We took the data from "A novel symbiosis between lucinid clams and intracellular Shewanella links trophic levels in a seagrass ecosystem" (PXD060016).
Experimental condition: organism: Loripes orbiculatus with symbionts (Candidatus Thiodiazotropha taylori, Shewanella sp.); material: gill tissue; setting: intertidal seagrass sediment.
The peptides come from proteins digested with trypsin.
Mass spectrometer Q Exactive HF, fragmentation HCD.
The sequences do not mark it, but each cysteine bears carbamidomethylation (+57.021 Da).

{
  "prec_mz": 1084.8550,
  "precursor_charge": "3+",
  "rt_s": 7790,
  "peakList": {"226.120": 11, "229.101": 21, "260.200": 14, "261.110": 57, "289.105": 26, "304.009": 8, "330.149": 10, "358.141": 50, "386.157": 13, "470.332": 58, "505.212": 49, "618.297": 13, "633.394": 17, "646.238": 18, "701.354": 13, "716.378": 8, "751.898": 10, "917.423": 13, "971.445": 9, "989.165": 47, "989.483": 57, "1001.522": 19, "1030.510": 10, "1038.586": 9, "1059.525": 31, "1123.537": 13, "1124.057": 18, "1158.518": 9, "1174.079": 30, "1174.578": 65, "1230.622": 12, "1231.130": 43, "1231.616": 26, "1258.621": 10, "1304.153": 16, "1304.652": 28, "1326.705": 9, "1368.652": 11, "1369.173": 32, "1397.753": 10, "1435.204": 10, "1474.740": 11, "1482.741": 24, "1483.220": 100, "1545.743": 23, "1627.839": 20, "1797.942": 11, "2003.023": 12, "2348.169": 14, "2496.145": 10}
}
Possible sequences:
1. (+26.02)-MMPMEFITEDGFGITEACKEYLYPLIK (prob. 85%)
Theoretical neutral mass: 3251.5303 Da; Explained intensity: 49%; Backbone bonds with an ion: 14 of 26; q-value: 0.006
Ion assignments: y20^2+ isotope = 1174.58, y4 = 470.33, a2 = 261.11, int. PME = 358.14, int. PMEF = 505.21, y20^2+ = 1174.08, y22^2+ isotope = 1304.65, b2 = 289.11, y25^2+ = 1482.74, y13 = 1627.84, y17^2+ = 1001.52, b5 = 646.24, y5 = 633.39, y22^2+ = 1304.15, y2 = 260.20, b3 = 386.16, int. PMEFI = 618.30, y21^2+ = 1230.62, y15 = 1797.94, y11 = 1397.75, y10 = 1326.71, y8 = 1038.59